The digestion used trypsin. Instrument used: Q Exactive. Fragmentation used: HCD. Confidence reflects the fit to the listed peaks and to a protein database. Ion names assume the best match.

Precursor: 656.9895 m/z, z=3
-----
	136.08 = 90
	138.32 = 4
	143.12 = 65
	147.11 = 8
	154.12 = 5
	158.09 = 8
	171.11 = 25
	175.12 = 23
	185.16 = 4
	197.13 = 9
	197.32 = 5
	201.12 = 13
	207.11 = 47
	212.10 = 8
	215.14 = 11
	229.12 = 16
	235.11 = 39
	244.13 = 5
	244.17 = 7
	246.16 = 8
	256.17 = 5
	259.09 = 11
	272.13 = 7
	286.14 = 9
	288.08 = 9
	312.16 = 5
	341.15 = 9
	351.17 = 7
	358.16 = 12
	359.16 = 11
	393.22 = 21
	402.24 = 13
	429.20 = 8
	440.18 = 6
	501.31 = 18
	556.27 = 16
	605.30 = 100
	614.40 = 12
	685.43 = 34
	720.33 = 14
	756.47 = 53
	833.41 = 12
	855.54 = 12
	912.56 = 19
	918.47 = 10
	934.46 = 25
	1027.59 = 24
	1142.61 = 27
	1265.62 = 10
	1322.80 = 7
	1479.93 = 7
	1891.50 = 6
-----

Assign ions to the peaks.
imm Y: 136.08
int AV-CO: 143.12
y1-NH3: 158.09
int AV: 171.11
y1: 175.12
int TL-H2O: 197.13
int IS: 201.12
a2: 207.11
int TL: 215.14
int VE: 229.12
b2: 235.11
int DK: 244.13
y2: 246.16
int EE: 259.09
int VEE: 358.16
y3: 393.22
int AVEE: 429.20
y5: 605.30
y6: 720.33
y7: 833.41
y8: 934.46

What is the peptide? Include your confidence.
YAVEEISDKTLDPDFAR (0.99)

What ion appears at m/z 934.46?
Ion: y8. m/z: 934.46. Corresponds to the last 8 residues (TLDPDFAR), charge 1+.

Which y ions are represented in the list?
y1, y2, y3, y5, y6, y7 and y8.